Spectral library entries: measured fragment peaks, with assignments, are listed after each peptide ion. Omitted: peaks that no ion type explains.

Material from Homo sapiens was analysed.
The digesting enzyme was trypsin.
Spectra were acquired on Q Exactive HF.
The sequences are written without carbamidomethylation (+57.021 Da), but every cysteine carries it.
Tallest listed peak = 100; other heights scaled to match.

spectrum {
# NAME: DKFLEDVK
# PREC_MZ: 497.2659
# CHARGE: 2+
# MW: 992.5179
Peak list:
120.081,57 (Imm-F)
129.102,100 (y1-H2O)
130.086,23 (y1-NH3)
147.112,46 (y1)
226.118,21 (b2-H2O)
227.102,5 (b2-NH3)
228.170,5 (y2-H2O)
244.128,11 (b2)
246.180,37 (y2)
358.159,8 (internal LED)
361.205,7 (y3)
373.188,7 (b3-H2O)
390.199,5 (internal FLE)
490.248,7 (y4)
505.225,10 (internal FLED)
603.331,15 (y5)
633.323,5 (b5)
750.400,26 (y6)
}
Certainty: 0.99